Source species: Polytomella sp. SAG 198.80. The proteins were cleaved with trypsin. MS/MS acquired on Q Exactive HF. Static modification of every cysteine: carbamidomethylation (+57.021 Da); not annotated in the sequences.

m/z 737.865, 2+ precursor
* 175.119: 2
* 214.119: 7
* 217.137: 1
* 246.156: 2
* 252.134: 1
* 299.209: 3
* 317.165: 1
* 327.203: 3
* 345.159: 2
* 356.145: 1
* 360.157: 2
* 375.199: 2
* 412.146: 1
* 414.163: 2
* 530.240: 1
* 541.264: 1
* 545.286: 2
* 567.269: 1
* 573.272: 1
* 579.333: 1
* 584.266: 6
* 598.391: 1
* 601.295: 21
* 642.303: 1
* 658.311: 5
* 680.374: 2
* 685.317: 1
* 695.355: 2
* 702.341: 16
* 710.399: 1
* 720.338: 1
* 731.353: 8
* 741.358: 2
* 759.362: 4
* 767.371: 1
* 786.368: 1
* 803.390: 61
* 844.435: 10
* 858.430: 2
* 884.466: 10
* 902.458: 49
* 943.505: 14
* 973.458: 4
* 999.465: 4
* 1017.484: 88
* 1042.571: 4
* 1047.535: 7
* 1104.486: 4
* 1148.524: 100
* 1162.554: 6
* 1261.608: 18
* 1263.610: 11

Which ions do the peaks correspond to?
175.119 y(1)+ +R
246.156 y(2)+ +A
375.199 y(3)+ +E
601.295 y(5)+ +PE
702.341 y(6)+ +T
803.390 y(7)+ +T
902.458 y(8)+ +V
1017.484 y(9)+ +D
1148.524 y(10)+ +M
1261.608 y(11)+ +I
214.119 b(3)+ +GGV
327.203 b(4)+ +I
573.272 b(6)+ +MD
584.266 y(5)-NH3+
685.317 y(6)-NH3+
786.368 y(7)-NH3+
999.465 y(9)-H2O+
299.209 a(4)+
356.145 int(PEE)
360.157 int(IMD)

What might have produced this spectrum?
GGVIMDVTTPEEAR
Probability: 0.99